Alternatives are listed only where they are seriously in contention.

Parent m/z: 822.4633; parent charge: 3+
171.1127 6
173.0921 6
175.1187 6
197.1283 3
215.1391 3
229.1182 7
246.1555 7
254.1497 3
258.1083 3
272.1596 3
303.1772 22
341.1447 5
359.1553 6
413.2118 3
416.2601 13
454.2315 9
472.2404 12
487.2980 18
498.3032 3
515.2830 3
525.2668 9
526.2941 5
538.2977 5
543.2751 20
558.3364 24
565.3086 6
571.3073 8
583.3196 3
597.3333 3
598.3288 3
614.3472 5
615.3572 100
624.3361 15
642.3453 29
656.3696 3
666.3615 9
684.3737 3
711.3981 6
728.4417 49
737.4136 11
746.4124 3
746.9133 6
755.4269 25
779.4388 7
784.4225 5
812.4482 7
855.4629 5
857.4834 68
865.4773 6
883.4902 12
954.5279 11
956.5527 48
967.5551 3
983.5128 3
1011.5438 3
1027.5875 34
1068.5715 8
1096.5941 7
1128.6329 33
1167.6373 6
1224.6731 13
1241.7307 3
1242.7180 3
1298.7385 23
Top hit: AGETLAVLGAAGGVGLTAVEIGAALGAR (almost certain)
Mass error: +1.3 ppm
Intensity explained: 86%
Taxon: Paracoccus denitrificans
Neutral mass: 2464.368 Da
Assignments:
171.11  int. AV
173.09  int. TA
175.12  y1
197.13  int. TL-H2O
215.14  int. TL
229.12  int. VE
246.16  y2
254.15  int. GLT-H2O
258.11  b3
272.16  int. GLT
303.18  y3
341.14  b4-H2O
359.16  b4
416.26  y4
454.23  b5-H2O
472.24  b5
487.30  y5
515.28  a6
525.27  b6-H2O
543.28  b6
558.34  y6
598.33  y7-NH3
614.35  a7
615.36  y7
624.34  b7-H2O
642.35  b7
728.44  y8
737.41  b8-H2O
755.43  b8
812.45  b9
857.48  y9
865.48  b10-H2O
883.49  b10
954.53  b11
956.55  y10
1011.54  b12
1027.59  y11
1068.57  b13
1128.63  y12
1167.64  b14
1241.73  y13
1298.74  y14

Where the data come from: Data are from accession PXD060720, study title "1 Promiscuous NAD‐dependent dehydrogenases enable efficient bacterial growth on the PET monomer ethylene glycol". Sample origin: Paracoccus denitrificans SD1. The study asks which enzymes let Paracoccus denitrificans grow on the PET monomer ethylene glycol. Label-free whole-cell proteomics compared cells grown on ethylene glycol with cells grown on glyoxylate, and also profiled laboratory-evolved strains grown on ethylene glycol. For digestion, trypsin was used. Acquisition details: instrument Orbitrap Exploris 480, fragmentation HCD.